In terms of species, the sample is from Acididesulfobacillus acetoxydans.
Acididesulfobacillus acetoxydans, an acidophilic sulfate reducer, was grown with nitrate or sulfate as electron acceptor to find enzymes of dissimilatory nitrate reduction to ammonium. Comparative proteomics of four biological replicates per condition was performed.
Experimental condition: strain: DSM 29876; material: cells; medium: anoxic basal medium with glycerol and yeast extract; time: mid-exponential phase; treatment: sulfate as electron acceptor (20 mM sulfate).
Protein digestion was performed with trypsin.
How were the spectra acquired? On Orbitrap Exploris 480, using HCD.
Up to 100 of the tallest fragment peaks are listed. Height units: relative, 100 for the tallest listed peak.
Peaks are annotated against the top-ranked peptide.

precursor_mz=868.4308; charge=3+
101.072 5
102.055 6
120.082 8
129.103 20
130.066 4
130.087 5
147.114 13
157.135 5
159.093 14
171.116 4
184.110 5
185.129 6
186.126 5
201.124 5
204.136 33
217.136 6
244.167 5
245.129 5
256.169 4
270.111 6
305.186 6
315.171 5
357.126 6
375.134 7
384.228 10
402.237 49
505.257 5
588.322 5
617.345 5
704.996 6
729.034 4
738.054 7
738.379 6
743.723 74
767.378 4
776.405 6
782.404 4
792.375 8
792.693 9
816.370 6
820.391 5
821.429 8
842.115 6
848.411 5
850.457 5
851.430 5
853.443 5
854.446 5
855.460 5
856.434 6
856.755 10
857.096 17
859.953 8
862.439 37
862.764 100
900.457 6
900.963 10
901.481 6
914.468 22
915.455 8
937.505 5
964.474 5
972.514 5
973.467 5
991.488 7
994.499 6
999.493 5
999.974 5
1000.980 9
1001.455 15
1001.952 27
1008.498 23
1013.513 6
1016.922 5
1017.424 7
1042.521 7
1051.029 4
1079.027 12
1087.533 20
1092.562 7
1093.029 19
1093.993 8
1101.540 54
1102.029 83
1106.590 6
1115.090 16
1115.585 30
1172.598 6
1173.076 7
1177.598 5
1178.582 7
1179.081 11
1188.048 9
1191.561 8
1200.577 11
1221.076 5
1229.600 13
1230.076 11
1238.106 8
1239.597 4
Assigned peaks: y1 147.114; y2 204.136; y3 305.186; y4 402.237; y5 588.322; y16²⁺ 937.505; y19²⁺ 1115.090; y19³⁺ 743.723; y20²⁺ 1172.598; y21²⁺ 1238.106; b3 375.134; b13²⁺ 816.370; b17²⁺ 1008.498; b18²⁺ 1101.540; b20²⁺ 1200.577; y1-H2O 129.103; y1-NH3 130.087; y2-H2O 186.126; y4-H2O 384.228; y8-H2O 855.460; y19-NH3²⁺ 1106.590; y21-NH3²⁺ 1229.600; b3-H2O 357.126; b16-NH3²⁺ 964.474; b17-H2O²⁺ 999.493; b17-NH3²⁺ 999.974; b18-NH3²⁺ 1093.029; b20-H2O²⁺ 1191.561; a1 101.072; p-H2O³⁺ 862.439; p-NH3³⁺ 862.764; imm(E) 102.055; imm(F) 120.082; imm(W) 159.093; y19²⁺+i 1115.585
First choice: QMDPEEFGRQRQEVLTAWPTGK [90%]
Intensity explained: 53%; Cleavages seen: 10 of 21; Protein: Glutamate mutase epsilon subunit (glmE, A0A8S0VVH7); Residues: 7-28; Neutral mass: 2602.271 Da; Residues whose order the peaks leave open: P4-E6, F7-E13, V14-A17